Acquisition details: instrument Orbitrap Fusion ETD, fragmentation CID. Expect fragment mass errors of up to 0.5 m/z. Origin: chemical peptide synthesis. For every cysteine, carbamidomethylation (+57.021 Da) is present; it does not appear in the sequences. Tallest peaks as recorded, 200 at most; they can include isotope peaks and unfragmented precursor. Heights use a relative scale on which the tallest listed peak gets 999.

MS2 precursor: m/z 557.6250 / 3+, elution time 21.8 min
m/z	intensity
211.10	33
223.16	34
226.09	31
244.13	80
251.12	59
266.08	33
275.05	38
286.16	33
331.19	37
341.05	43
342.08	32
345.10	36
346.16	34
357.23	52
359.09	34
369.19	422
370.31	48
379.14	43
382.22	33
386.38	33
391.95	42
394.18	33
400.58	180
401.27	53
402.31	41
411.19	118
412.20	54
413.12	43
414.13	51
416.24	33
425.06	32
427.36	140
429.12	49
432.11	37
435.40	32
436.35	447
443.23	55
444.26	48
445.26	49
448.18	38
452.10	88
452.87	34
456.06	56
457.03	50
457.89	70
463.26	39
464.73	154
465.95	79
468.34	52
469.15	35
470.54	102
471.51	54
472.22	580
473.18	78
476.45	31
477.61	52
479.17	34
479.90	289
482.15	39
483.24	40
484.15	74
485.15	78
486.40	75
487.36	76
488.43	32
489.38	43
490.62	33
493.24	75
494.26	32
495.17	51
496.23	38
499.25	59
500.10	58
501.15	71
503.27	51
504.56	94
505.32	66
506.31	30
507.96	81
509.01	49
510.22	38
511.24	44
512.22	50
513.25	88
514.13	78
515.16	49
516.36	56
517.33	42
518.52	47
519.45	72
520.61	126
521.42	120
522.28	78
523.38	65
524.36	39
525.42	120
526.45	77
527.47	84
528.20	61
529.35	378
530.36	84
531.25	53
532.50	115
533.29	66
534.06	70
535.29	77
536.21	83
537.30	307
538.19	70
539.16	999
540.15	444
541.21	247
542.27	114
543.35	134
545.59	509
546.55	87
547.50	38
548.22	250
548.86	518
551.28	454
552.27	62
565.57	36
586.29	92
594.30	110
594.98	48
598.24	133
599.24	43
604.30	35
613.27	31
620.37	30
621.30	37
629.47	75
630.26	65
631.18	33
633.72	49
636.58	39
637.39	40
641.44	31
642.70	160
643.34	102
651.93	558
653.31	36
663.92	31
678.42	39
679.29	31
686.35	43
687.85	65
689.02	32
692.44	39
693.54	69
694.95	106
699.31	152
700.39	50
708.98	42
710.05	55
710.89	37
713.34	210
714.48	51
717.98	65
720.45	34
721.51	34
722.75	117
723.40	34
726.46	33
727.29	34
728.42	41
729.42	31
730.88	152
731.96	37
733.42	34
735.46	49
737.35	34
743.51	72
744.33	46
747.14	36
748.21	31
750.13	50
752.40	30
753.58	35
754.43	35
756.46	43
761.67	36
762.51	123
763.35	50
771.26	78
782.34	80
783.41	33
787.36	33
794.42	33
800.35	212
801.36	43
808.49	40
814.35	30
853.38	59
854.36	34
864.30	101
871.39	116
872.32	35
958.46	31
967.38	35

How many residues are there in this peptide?
Peptide length = 16 residues.

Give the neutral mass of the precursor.
With 1.00728 as the proton mass, (m/z − 1.00728) × 3 = 1669.853 Da.

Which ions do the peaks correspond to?
369.19: y3; 484.15: y4; 541.21: y5; 598.24: y6; 713.34: y7; 400.58: y8++; 543.35: y11++; 586.29: b5; 699.31: b6; 958.46: b9; 479.90: b9++; 537.30: b10++; 594.30: b12++; 651.93: b13++; 427.36: b8-H2O++ or y9-H2O++; 436.35: y9++ or b8++; 782.34: y8-H2O or b7-H2O; 800.35: y8 or b7; 871.39: y9 or b8; 370.31: y3 isotope; 542.27: y5 isotope; 599.24: y6 isotope; 714.48: y7 isotope

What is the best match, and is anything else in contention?
VHHLVLTASDGGDPPR, 0.99